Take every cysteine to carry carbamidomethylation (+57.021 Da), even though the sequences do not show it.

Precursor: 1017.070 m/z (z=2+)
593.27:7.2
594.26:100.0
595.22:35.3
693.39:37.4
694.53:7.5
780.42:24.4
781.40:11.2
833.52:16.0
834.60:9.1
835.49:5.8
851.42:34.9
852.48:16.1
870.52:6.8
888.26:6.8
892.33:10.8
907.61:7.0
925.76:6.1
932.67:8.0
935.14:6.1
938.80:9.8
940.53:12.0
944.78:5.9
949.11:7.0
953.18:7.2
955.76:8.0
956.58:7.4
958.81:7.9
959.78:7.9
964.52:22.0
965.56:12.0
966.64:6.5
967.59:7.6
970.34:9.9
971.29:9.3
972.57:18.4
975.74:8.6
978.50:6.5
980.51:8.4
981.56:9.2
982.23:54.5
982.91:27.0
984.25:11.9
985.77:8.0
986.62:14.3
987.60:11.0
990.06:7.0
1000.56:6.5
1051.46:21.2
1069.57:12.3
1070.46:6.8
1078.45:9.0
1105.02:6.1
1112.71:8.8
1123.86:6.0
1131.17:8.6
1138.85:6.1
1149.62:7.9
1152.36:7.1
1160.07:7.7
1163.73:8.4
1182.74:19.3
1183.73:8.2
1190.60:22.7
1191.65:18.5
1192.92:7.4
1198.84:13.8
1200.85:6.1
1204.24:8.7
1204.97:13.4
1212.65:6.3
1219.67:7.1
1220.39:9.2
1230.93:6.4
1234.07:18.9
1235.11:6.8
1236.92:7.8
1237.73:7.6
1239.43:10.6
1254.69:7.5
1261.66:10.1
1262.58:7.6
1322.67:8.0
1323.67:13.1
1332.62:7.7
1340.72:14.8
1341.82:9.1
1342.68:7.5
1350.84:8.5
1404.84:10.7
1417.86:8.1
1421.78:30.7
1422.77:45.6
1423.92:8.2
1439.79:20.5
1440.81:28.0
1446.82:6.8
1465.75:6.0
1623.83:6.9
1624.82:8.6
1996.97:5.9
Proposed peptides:
  ITVAALDASNLLASVPSPQR(+10.01) (prob. 90%)
PTMs: a heavy SILAC label on R20
Backbone bonds with an ion: 7 of 19
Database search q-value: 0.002
Fragment annotation: 594.26 is y(5), 1422.77 is b(15)-NH3, 693.39 is y(6), 595.22 is y(5) 13C, 851.42 is y(8), 1421.78 is b(15)-H2O, 780.42 is y(7), 964.52 is y(9), 1051.46 is b(11)-H2O, 1439.79 is b(15), 1182.74 is b(12), 1191.65 is y(11), 852.48 is y(8) 13C, 833.52 is y(8)-H2O, 1340.72 is b(14), 1323.67 is b(14)-NH3, 1069.57 is b(11), 965.56 is y(9) 13C, 781.40 is y(7) 13C, 1261.66 is y(12)-NH3, 1341.82 is b(14) 13C, 834.60 is y(8)-H2O 13C, 1624.82 is b(17) 13C, 1423.92 is b(15)-NH3 13C, 1183.73 is b(12) 13C, 1322.67 is b(14)-H2O, 1332.62 is y(13)-NH3, 1262.58 is y(12)-NH3 13C, 694.53 is y(6) 13C, 1623.83 is b(17), 1070.46 is b(11) 13C, 1446.82 is y(14)-H2O

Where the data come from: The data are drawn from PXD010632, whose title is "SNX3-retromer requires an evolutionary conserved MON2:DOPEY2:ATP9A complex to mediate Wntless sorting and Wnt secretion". Sample source (organism): Homo sapiens. Digestion of the proteins employed trypsin. Fragment spectra were generated by CID and measured on LTQ Orbitrap Velos. Fragments were measured at unit resolution, so match them within 0.5 m/z.